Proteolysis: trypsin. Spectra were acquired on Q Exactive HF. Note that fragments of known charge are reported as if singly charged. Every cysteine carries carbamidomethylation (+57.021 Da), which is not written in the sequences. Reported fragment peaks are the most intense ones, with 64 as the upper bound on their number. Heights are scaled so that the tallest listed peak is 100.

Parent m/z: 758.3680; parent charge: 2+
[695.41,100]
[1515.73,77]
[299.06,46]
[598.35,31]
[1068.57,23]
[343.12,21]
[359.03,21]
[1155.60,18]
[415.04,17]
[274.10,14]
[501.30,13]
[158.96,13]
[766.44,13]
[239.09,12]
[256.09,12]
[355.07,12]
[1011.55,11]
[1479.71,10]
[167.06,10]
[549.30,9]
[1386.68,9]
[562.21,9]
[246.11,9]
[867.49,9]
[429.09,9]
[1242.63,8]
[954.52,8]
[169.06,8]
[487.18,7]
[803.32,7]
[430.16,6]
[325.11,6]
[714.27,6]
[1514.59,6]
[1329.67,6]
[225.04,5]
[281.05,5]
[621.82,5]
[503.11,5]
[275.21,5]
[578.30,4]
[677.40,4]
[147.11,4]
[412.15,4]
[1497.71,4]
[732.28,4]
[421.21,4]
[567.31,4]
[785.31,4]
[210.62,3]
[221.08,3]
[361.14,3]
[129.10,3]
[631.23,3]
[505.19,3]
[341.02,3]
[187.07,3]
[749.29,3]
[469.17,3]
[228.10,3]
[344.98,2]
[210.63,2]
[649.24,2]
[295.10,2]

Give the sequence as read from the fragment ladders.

The 2+ precursor ion, m/z 758.3680, has neutral mass 1514.721 Da.

y series read C-terminus first; origin at water plus a proton (19.018):
y1 147.11: +128.09 = K
y2 275.21: +128.10 = K
y4 501.30: +226.09 = a gap that could be E + P
y5 598.35: +97.05 = P
y6 695.41: +97.06 = P
y7 766.44: +71.03 = A
y8 867.49: +101.05 = T
y9 954.52: +87.03 = S
y10 1011.55: +57.03 = G
y11 1068.57: +57.02 = G
y12 1155.60: +87.03 = S
y13 1242.63: +87.03 = S
y14 1329.67: +87.04 = S
y15 1386.68: +57.01 = G
Gap from the last y ion to MH+: 129.05 = possibly E

The b ions, taken from the N-terminus, build up from a proton (1.007):
b 187.07: +186.06 = a gap that could be W, or A + D, or E + G
b 274.10: +87.03 = S
b 361.14: +87.04 = S
b 505.19: +144.05 = a gap that could be G + S
b 562.21: +57.02 = G
b 649.24: +87.03 = S

What the steps support is <gap 129.05>GSSSGGSTAPP<gap 226.09>KK; they leave the rest open.

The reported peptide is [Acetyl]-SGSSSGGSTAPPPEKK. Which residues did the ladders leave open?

129.05: [Acetyl]-S, 129.043 by calculation
226.09: PE, 226.095 by calculation
Its calculated mass is 1514.721 Da, and the precursor gives 1514.721.

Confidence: 0.99
Ion assignments:
695.41  y6
1515.73  precursor
598.35  y5
1068.57  y11
343.12  b4-H2O
1155.60  y12
274.10  b3
501.30  y4
766.44  y7
256.09  b3-H2O
1011.55  y10
549.30  PPPEK internal
1386.68  y15
562.21  b7
246.11  a3
867.49  y8
1242.63  y13
954.52  y9
169.06  b2-H2O
487.18  b6-H2O
803.32  b10-H2O
430.16  b5-H2O
1329.67  y14
621.82  y13^2+
275.21  y2
578.30  y12^2+
677.40  y6-H2O
147.11  y1
732.28  b9-H2O
421.21  PPPE internal
361.14  b4
129.10  y1-H2O
631.23  b8-H2O
505.19  b6
187.07  b2
649.24  b8